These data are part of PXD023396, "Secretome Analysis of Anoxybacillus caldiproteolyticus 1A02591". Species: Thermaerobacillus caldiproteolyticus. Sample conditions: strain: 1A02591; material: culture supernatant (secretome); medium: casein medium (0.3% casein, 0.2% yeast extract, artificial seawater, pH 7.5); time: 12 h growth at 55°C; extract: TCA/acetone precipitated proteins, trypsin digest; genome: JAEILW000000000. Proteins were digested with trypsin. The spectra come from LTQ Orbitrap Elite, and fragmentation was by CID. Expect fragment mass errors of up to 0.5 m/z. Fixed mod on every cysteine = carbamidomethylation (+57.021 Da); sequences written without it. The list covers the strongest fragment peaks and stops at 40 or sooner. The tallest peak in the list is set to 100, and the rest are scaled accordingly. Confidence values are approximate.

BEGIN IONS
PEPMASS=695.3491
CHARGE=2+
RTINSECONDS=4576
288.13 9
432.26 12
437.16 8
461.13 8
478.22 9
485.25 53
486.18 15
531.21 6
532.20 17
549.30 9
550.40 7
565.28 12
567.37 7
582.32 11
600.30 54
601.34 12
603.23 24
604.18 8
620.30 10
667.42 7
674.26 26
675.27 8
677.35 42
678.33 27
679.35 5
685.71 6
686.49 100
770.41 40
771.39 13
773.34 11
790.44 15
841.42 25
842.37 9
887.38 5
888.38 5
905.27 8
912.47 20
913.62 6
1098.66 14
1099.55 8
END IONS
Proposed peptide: QYWAAAVDPVGGR - secure
PTMs: none
Calculated mass: 1388.6837 Da
Precursor mass error: -0.0 ppm
Protein: Putative YhdH/YhfP family quinone oxidoreductase (HNR31_003461, A0A7V9Z9U3)
Neutral mass: 1388.684 Da
Fragment annotation: 686.49 precursor-H2O++, 600.30 y6, 485.25 y5, 770.41 y8, 674.26 b6-NH3, 841.42 y9, 603.23 b5-NH3, 912.47 y10, 532.20 b4-NH3, 790.44 b7, 486.18 y5 iso1, 1098.66 y11, 771.39 y8 iso1, 601.34 y6 iso1, 773.34 b7-NH3, 582.32 y6-H2O, 620.30 b5, 842.37 y9 iso1, 549.30 b4, 478.22 b3, 1099.55 y11 iso1, 675.27 b6-NH3 iso1, 905.27 b8, 461.13 b3-NH3, 604.18 b5-NH3 iso1, 913.62 y10 iso1, 531.21 b4-H2O, 887.38 b8-H2O